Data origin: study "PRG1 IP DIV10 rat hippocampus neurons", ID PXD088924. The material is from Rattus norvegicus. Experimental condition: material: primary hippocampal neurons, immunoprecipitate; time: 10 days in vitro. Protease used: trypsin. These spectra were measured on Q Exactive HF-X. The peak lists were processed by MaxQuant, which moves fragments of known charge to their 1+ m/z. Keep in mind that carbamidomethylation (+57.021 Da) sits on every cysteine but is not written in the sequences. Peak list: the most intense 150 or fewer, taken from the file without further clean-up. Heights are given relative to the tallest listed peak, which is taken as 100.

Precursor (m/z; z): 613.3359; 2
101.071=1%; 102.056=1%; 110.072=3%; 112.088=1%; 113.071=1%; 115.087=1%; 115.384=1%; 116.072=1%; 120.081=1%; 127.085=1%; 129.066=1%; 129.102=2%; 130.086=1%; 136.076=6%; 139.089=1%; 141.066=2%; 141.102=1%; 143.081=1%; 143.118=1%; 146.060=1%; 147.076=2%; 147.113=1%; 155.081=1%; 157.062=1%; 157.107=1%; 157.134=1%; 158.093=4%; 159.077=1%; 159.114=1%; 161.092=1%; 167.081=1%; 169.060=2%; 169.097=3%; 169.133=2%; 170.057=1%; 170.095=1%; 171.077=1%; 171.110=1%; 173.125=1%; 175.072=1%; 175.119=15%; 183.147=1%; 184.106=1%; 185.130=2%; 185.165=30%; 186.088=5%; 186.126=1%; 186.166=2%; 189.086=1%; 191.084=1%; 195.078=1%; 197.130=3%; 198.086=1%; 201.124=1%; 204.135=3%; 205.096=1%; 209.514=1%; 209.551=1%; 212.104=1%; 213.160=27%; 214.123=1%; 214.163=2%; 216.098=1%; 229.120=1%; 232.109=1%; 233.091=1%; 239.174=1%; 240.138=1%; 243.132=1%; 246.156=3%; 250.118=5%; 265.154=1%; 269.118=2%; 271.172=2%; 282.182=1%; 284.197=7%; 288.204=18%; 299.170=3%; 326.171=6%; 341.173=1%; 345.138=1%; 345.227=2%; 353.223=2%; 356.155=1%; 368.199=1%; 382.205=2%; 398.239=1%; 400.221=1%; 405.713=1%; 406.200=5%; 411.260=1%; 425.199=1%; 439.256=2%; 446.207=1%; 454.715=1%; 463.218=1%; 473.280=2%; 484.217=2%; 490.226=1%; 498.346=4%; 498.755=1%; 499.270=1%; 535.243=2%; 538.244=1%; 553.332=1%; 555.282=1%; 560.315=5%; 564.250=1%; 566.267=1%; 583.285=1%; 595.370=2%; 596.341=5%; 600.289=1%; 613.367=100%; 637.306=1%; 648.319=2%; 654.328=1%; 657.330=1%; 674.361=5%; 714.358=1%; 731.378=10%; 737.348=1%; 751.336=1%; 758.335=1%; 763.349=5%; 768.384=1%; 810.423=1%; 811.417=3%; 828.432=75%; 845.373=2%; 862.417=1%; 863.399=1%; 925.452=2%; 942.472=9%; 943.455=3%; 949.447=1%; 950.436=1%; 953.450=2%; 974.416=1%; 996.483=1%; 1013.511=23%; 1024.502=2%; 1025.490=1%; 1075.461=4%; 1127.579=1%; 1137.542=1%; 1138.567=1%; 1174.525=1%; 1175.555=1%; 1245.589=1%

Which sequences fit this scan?
VLANPGNSQVAR
Assignment confidence: 99%

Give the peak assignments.
Q immonium = 101.07 | R-NH3 immonium = 112.09 | int PG-CO = 127.09 | int PG = 155.08 | y1-H2O = 157.11 | int LA-CO = 157.13 | y1-NH3 = 158.09 | y1 = 175.12 | int LA = 185.13 | a2 = 185.17 | int AN = 186.09 | a2 M+1 = 186.17 | int SQ-H2O = 198.09 | int NP = 212.10 | b2 = 213.16 | b2 M+1 = 214.16 | int SQ = 216.10 | y2 = 246.16 | b3 = 284.20 | int LAN = 299.17 | y3 = 345.23 | int PGNS = 356.16 | b4 = 398.24 | y8-H2O++ = 405.71 | y4 = 473.28 | int PGNSQ = 484.22 | y11-NH3++ = 555.28 | y5 = 560.32 | int PGNSQV = 583.29 | y6-NH3 = 657.33 | y6 = 674.36 | y7-NH3 = 714.36 | y7 = 731.38 | y8-H2O = 810.42 | y8 = 828.43 | y9-NH3 = 925.45 | y9 = 942.47 | y10-NH3 = 996.48 | y10 = 1013.51

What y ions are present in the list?
y1, y2, y3, y4, y5, y6, y7, y8, y9 and y10.

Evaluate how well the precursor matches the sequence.
Using the theoretical m/z of 613.3360, one obtains an error of -0.2 ppm.